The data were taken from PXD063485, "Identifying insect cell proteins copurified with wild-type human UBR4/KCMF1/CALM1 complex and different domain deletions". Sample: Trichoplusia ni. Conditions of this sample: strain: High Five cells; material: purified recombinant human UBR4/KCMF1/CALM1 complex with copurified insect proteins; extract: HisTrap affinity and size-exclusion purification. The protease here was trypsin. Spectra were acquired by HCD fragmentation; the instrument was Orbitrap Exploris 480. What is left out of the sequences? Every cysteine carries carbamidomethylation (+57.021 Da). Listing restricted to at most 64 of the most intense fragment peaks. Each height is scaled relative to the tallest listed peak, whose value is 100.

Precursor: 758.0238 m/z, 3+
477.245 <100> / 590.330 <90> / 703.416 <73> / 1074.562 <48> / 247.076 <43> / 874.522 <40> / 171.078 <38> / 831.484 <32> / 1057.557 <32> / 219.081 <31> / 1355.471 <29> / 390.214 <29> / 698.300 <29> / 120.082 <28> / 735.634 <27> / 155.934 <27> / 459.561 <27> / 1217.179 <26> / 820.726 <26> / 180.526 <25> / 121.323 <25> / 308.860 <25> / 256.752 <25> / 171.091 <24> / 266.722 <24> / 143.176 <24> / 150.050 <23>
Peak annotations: 390.214 -> y4 | 477.245 -> y5 | 590.330 -> y6 | 703.416 -> y7 | 1074.562 -> y10 | 247.076 -> b2 | 219.081 -> a2 | 120.082 -> immonium F
Peptide: DMDGVTFGFDINEQLLSSGAR
Match confidence: 0.90
Theoretical neutral mass: 2271.0478 Da | Precursor error: +0.8 ppm | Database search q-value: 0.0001 | Residues the ladder does not order: D1-M2, D3-I11, N12-Q14, S18-R21